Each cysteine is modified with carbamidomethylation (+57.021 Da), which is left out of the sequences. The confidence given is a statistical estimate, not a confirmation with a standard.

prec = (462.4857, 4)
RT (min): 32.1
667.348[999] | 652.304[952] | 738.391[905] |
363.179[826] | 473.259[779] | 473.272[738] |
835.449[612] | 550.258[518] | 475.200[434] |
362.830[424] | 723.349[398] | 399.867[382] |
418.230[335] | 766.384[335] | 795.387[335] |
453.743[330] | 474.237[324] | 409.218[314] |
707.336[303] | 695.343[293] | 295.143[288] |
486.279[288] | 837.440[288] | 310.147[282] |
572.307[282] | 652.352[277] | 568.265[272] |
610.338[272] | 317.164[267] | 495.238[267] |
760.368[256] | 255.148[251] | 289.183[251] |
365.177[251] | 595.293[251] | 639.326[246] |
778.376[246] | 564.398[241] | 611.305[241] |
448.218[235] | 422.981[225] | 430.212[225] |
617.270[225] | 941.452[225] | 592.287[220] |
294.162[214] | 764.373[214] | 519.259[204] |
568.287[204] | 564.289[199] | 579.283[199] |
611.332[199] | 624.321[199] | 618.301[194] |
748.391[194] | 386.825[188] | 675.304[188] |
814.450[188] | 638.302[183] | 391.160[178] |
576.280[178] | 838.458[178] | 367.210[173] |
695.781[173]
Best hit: KGDFFGAAFAPAGHPSAAK (confidence 0.99)
Modified residues: none | Formula: C86H123N23O23 | Calculated mass: 1845.9162 Da | Matched intensity: 39% | Bonds covered: 11 of 18 | Organism: Caulobacter vibrioides | Neutral mass: 1845.914 Da
Peak labels: 289.183 -> y3+ | 473.272 -> y5+ | 610.338 -> y6+ | 667.348 -> y7+ | 738.391 -> y8+ | 835.449 -> y9+ | 418.230 -> y9++ | 453.743 -> y10++ | 448.218 -> b4+ | 595.293 -> b5+ | 652.304 -> b6+ | 723.349 -> b7+ | 941.452 -> b9+ | 409.218 -> y9-H2O++ | 618.301 -> y14-NH3++ | 430.212 -> b4-H2O+ | 363.179 -> int PAGH

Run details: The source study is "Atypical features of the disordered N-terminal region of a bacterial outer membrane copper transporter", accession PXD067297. Biological source: Caulobacter vibrioides NA1000. Digestion was done with trypsin. Instrument used: timsTOF Pro.